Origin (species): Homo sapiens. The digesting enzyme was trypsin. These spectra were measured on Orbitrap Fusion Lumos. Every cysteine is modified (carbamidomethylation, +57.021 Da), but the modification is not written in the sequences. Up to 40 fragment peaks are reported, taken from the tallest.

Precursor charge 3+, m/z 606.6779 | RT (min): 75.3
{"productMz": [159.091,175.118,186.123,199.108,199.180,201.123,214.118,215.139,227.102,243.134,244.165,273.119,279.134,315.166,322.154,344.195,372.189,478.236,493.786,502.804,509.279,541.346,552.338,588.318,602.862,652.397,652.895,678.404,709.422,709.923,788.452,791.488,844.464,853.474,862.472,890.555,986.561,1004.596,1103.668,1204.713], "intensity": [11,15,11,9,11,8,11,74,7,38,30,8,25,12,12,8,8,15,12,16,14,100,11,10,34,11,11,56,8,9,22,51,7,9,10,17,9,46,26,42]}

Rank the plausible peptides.
LEGTNVTVNVLHPGIVR (near certain)

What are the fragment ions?
175.118 y1+; 186.123 int(NV-CO); 201.123 int(VT); 214.118 int(NV); 215.139 a2+; 243.134 b2+; 273.119 int(GTN); 315.166 int(TNV); 372.189 int(GTNV); 502.804 y9++; 541.346 y5+; 552.338 y10++; 602.862 y11++; 652.397 y12++; 652.895 y12++ M+1; 678.404 y6+; 709.422 y13++; 709.923 y13++ M+1; 788.452 y15++; 791.488 y7+; 844.464 y16-NH3++; 890.555 y8+; 1004.596 y9+; 1103.668 y10+; 1204.713 y11+

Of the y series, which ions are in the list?
y1, y5, y6, y7, y8, y9, y10, y11, y12, y13 and y15.